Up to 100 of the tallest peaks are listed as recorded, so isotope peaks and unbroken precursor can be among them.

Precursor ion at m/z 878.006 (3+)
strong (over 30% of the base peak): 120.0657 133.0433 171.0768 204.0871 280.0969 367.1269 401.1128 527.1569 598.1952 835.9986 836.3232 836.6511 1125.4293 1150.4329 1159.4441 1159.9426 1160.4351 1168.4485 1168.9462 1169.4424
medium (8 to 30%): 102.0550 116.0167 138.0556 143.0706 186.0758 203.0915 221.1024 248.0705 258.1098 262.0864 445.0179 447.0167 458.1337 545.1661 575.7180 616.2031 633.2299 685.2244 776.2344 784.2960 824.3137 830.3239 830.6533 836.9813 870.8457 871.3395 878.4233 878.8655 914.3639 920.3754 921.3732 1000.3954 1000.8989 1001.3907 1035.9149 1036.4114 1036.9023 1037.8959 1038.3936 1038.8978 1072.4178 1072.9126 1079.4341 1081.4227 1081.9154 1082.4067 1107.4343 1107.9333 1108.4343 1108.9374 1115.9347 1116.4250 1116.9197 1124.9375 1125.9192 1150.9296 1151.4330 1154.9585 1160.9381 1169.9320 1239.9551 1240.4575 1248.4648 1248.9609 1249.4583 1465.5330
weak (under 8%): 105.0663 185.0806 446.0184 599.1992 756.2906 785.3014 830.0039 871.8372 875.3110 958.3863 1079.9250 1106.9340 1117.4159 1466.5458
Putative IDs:
1. QEC(cam)GSAC(cam)VKTC(cam)SNPQHSC(cam)SSSC(cam)T | 99%
Elemental formula: C97H158N34O42S5; Theoretical neutral mass: 2630.9876 Da; Cleavages seen: 11 of 22; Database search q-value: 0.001; From protein: Mucin-6 (MUC6, Q6W4X9); Location: 309-331; Taxon: Homo sapiens; Observed mass: 2630.996 Da
Identified fragments: 133.04 imm(C(cam)), 280.10 y2, 120.07 y1, 1168.95 b21-NH3²⁺ isotope, 1168.45 b21-NH3²⁺, 1150.43 y10, 1169.44 b21-NH3²⁺ 2nd isotope, 401.11 b3-NH3, 367.13 y3, 1125.43 b20-NH3²⁺ isotope, 1081.92 b19-NH3²⁺ isotope, 1124.94 b20-NH3²⁺, 1107.93 y20²⁺, 1081.42 b19-NH3²⁺, 1151.43 y10 isotope, 1035.91 y18²⁺, 1036.41 y18²⁺ isotope, 545.17 b5-NH3, 1108.43 y20²⁺ isotope, 1248.96 b22-NH3²⁺ isotope, 1249.46 b22-NH3²⁺ 2nd isotope, 248.07 int C(cam)S, 1000.40 y17²⁺, 1000.90 y17²⁺ isotope, 1038.39 b18-NH3²⁺ isotope, 1037.90 b18-NH3²⁺, 870.85 y15²⁺, 871.34 y15²⁺ isotope, 458.13 b4-NH3, 262.09 y2-H2O, 1248.46 b22-NH3²⁺, 258.11 b2, 1465.53 b13-NH3, 616.20 b6-NH3, 1108.94 y20²⁺ 2nd isotope, 776.23 b7-NH3, 575.72 y10²⁺, 1038.90 b18-NH3²⁺ 2nd isotope, 102.06 y1-H2O, 1079.43 y19²⁺, 914.36 b16-NH3²⁺, 920.38 y16²⁺, 633.23 b6, 1466.55 b13-NH3 isotope, 875.31 b8-NH3, 871.84 y15²⁺ 2nd isotope

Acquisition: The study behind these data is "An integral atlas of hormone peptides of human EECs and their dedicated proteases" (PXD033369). The sample is from Homo sapiens. Recorded for this sample: genotype: wild type. Measurement was carried out with no protease digestion. Acquisition instrument: Orbitrap Exploris 480.